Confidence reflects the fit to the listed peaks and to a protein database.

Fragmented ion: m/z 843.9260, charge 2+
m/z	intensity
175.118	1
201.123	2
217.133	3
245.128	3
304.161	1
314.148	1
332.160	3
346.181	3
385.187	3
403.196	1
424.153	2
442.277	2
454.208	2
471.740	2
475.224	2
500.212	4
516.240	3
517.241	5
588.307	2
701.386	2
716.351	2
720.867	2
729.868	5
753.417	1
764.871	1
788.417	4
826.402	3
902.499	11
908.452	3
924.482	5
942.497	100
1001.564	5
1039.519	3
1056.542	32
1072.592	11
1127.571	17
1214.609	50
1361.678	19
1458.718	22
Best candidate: DIPFSANPGSLIEGNR
Est. probability: 0.99
Competing matches: none
PTMs: none; Chemical formula: C73H115N21O25; Monoisotopic mass: 1685.8373 Da; Cleavages seen: 12 of 15; Source protein: Transmembrane 9 superfamily member (PPAR00522_LOCUS20743, A0A7S0YS88); Observed mass: 1685.837 Da; Order not shown by the fragments: D1-I2, P8-G9, G14-N15
Assigned peaks: 942.497: y9, 1214.609: y12, 1056.542: y10, 1458.718: y14, 1361.678: y13, 1127.571: y11, 924.482: y9-H2O, 729.868: y14++, 517.241: internal-PFSAN, 788.417: y7, 1039.519: y10-NH3, 217.133: internal-PF-CO, 245.128: internal-PF, 332.160: internal-PFS, 346.181: y3, 475.224: y4, 701.386: y6, 588.307: y5, 720.867: y14-H2O++, 201.123: a2, 175.118: y1, 314.148: internal-PFS-H2O, 403.196: internal-PFSA

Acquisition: The sample material stems from Polytomella sp. SAG 198.80. Sample conditions: strain: SAG 198.80; material: cells; medium: HBP medium with butyrate (1 gC/L); time: exponential growth phase. Protease for the digest: trypsin. The mass spectrometer used for acquisition was Q Exactive HF.